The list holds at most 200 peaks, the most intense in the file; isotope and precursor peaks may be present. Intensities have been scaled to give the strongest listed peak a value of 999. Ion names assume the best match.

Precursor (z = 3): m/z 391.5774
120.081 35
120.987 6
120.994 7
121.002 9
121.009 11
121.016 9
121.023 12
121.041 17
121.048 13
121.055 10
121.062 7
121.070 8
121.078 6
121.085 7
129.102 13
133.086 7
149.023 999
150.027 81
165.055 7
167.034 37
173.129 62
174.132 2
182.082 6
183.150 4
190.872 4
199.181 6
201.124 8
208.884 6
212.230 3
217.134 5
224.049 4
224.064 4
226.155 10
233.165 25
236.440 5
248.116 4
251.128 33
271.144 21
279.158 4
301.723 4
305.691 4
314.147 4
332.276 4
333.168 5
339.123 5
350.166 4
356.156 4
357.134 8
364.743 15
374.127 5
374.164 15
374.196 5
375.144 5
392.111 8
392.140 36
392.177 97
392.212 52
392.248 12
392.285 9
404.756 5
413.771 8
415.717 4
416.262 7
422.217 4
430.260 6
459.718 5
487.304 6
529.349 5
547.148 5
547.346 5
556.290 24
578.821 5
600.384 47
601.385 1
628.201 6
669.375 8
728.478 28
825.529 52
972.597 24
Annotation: 416.26 y3 +QRL; 529.35 y4 +L; 600.38 y5 +A; 728.48 y6 +K; 364.74 y6^2+; 825.53 y7 +P; 972.60 y8 +F; 201.12 b2 +SL; 404.76 y7-NH3^2+; 173.13 a2; 120.08 imm. F; 174.13 a2 iso1; 601.39 y5 iso1
What it could be: {"SLFPKALQRL": "90%"}
Monoisotopic mass: 1171.7077 Da | Error: +2.2 ppm | Cleavages seen: 6 of 9 | Source protein: Adenylate cyclase type 6 (ADCY6, O43306) | Location: 722-731 | Organism: Homo sapiens | Measured neutral mass: 1171.710 Da | Residues whose order the peaks leave open: S1-L2, Q8-L10

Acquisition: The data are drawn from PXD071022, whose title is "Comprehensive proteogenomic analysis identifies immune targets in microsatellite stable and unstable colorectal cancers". Sample: Homo sapiens. Experimental condition: material: primary tumor tissue (colon); clinical group: colorectal adenocarcinoma; extract: HLA class I peptides (W6/32 immunoprecipitation). A protease was not used on the sample before the peptides were measured. Instrument | Orbitrap Ascend.